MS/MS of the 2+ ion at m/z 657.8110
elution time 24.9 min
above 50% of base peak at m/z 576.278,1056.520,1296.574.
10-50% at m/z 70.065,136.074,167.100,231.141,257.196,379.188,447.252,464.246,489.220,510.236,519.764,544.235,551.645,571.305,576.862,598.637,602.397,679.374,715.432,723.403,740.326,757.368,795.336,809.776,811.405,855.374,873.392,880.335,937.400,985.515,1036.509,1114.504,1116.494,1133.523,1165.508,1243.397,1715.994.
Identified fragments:
- 464.246: y7²⁺
- 1056.520: y8
- 544.235: b4
- 757.368: b6
- 379.188: b6²⁺
- 1133.523: b9
- 519.764: y8-H2O²⁺
- 740.326: b6-NH3
- 1116.494: b9-NH3
- 136.074: imm. Y
Proposed sequence: EEERGRVYNY
Confidence: 0.90
Modified residues: none
Molecular formula: C56H83N17O20
Monoisotopic mass: 1313.6000 Da
Bond coverage: 5 of 9
Protein match: Cytospin-A (SPECC1L, Q69YQ0)
Neutral mass: 1313.607 Da

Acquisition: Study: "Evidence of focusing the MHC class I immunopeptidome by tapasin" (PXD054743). The sample originates from Homo sapiens. Sample conditions: strain: LCL 721.220; material: B-lymphoblast cell line; genotype: HLA-B*44:02 with tapasin; extract: MHC class I immunoaffinity purified peptides, acid eluted; fraction: 7. No protease step here; the peptides were measured undigested. The mass spectrometer used for acquisition was TripleTOF 5600.